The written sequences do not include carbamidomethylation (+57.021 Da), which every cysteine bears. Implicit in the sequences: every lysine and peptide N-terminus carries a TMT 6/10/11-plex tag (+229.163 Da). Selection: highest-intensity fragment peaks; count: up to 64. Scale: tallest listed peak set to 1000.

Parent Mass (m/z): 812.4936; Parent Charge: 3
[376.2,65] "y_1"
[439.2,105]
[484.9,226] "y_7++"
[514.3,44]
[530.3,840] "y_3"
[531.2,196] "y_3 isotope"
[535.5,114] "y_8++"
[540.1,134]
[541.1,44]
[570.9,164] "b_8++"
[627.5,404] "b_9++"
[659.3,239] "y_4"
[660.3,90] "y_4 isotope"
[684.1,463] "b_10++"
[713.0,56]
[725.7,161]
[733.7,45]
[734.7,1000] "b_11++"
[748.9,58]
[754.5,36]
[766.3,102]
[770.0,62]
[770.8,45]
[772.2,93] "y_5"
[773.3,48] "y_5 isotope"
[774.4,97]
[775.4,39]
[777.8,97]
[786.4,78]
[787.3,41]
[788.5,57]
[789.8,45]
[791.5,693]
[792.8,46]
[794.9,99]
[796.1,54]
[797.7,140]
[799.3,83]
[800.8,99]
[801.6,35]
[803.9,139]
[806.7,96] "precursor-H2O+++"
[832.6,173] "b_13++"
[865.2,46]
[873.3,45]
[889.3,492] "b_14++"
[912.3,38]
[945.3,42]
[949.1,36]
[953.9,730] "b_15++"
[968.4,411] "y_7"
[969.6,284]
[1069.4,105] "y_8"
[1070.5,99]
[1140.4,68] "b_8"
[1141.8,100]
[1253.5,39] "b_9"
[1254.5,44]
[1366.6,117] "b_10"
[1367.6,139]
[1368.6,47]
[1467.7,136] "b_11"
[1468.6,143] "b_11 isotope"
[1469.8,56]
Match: QLLW[Dioxidation]GPALLITPVLEPGK
Est. probability: 30%
Precursor neutral mass: 2434.459 Da

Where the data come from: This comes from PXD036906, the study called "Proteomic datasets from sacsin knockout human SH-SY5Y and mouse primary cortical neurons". The sample material stems from Mus musculus. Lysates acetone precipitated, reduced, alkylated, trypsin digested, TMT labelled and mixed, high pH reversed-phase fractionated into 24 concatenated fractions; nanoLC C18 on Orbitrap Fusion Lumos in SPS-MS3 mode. Proteolytic enzyme: trypsin. Tandem mass spectra were obtained by CID. MS2 resolution: low (0.5 m/z tolerance).